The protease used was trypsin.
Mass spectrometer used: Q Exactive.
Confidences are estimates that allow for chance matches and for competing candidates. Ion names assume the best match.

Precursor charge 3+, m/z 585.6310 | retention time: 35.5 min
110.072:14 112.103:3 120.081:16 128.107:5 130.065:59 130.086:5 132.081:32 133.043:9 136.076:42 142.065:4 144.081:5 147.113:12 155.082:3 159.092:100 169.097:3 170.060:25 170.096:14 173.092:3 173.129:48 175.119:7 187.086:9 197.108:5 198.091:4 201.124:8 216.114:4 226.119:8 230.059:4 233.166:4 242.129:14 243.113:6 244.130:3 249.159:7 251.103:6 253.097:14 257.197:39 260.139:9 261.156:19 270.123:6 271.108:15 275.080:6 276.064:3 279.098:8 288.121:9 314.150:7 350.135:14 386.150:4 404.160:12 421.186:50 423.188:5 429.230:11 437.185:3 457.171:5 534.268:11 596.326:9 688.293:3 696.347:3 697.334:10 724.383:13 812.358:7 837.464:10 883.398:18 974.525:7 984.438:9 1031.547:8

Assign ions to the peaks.
110.072 (H immonium); 136.076 (Y immonium); 173.129 (a2); 175.119 (y1); 201.124 (b2); 596.326 (y5); 724.383 (y6); 837.464 (y7); 974.525 (y8); 1031.547 (y9)

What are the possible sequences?
* SIVNM[Oxidation]YGHLQGHVQR, 0.99
Another precursor seems to contribute: WTADYIC[Carbamidomethyl]NK [z=2] - 147.113 (y1); 261.156 (y2); 421.186 (y3); 534.268 (y4); 697.334 (y5); 812.358 (y6); 883.398 (y7); 984.438 (y8)